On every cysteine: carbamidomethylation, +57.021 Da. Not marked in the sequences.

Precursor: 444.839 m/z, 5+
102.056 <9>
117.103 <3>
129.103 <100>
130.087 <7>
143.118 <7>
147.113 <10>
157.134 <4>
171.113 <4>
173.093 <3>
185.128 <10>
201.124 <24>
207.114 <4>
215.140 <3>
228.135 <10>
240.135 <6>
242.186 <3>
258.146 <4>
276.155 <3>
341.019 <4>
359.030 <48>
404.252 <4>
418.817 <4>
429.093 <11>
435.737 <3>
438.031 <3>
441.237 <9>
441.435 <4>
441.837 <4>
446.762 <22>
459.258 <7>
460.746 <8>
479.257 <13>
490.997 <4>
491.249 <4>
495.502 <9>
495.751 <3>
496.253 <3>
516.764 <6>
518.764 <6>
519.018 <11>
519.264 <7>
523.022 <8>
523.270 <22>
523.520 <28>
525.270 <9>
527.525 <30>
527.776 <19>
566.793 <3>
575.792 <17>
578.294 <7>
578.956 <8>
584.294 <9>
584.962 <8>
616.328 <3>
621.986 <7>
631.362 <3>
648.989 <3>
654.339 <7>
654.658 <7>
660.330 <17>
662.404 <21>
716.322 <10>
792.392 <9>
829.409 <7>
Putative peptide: LKDLERDSLTEKECVKEK, probability 99%
PTMs: only the fixed ones; Calculated mass: 2219.1467 Da; Intensity explained: 37%; Precursor neutral mass: 2219.159 Da
Peaks accounted for:
  147.113 y1
  276.155 y2
  404.252 y3
  792.392 y6
  460.746 y7(2+)
  525.270 y8(2+)
  575.792 y9(2+)
  584.294 y14(3+)
  621.986 y15(3+)
  660.330 y16(3+)
  242.186 b2
  435.737 b7(2+)
  479.257 b8(2+)
  129.103 y1-H2O
  130.087 y1-NH3
  258.146 y2-H2O
  566.793 y9-H2O(2+)
  441.237 p-H2O(5+)
  441.435 p-NH3(5+)
  102.056 immonium E

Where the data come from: The sample originates from Homo sapiens. Sample details: extract: whole proteome; method: triplex SILAC (light/medium/heavy), basic reversed-phase fractionation, Q Exactive; silac mix: light DMSO, medium lenalidomide 1 uM, heavy lenalidomide 10 uM; fraction: 13. Peptides were generated by digestion with trypsin. Fragmentation type: HCD.